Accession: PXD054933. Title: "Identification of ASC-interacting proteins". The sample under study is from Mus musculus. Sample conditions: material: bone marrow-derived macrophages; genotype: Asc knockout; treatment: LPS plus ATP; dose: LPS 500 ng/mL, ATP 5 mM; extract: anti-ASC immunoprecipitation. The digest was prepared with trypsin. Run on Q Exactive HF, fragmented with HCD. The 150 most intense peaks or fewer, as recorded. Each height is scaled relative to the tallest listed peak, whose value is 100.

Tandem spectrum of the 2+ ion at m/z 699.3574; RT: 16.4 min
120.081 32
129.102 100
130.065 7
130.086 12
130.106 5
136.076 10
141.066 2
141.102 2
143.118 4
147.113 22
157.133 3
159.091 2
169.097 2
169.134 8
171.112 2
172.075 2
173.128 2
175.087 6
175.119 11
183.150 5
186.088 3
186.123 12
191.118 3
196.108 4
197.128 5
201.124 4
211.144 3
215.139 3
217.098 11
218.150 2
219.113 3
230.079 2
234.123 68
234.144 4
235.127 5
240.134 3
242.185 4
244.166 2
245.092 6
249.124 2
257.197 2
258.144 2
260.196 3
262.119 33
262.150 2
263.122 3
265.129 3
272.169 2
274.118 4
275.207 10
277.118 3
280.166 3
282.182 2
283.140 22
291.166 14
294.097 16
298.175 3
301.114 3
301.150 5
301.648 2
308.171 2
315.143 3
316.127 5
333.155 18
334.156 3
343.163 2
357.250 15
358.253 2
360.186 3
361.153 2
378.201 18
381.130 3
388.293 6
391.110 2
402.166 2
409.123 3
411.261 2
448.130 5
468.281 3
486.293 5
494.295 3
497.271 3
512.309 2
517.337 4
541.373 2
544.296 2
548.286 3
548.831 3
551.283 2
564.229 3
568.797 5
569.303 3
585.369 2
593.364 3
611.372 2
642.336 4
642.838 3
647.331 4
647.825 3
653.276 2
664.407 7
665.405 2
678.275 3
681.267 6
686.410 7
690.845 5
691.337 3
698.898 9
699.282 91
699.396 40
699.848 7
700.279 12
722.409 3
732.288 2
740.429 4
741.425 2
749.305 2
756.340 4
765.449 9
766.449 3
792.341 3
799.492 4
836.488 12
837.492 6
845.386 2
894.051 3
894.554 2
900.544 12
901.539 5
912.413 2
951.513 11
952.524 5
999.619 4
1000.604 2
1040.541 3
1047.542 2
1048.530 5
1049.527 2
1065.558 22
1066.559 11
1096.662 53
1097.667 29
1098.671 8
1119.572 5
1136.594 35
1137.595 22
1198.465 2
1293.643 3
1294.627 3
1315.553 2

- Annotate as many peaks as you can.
  y1 +K	147.11
y2 +K	275.21
y3 +I	388.29
y4 +E	517.34
y5 +F	664.41
y6 +T	765.45
y7 +A	836.49
y8 +D	951.51
y9 +N	1065.56
y10 +A	1136.59
y10++	568.80
y11++ +F	642.34
b2 +NF	262.12
b3 +A	333.16
y1-H2O	129.10
y1-NH3	130.09
y2-H2O	257.20
y9-H2O	1047.54
y9-NH3	1048.53
y10-NH3	1119.57
b2-NH3	245.09
b3-H2O	315.14
b3-NH3	316.13
a2	234.12
precursor-NH3++	690.85
int(AND)	301.11
imm. F	120.08
y1-H2O isotope	130.11
a2 isotope	235.13
b2 isotope	263.12
b3 isotope	334.16
y10++ isotope	569.30
y11++ isotope	642.84
y5 isotope	665.41
y6 isotope	766.45
y7 isotope	837.49
y8 isotope	952.52
y9-NH3 isotope	1049.53
y9 isotope	1066.56
y10 isotope	1137.60

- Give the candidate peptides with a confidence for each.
  NFANDATFEIKK
Match probability: 0.99
Another precursor seems to contribute: DGKPVTITVEPIK [z=2] - y2 260.20, b3 301.15, y3 357.25, y4 486.29, b5 497.27, y6 686.41, y7 799.49, y8 900.54, y10 1096.66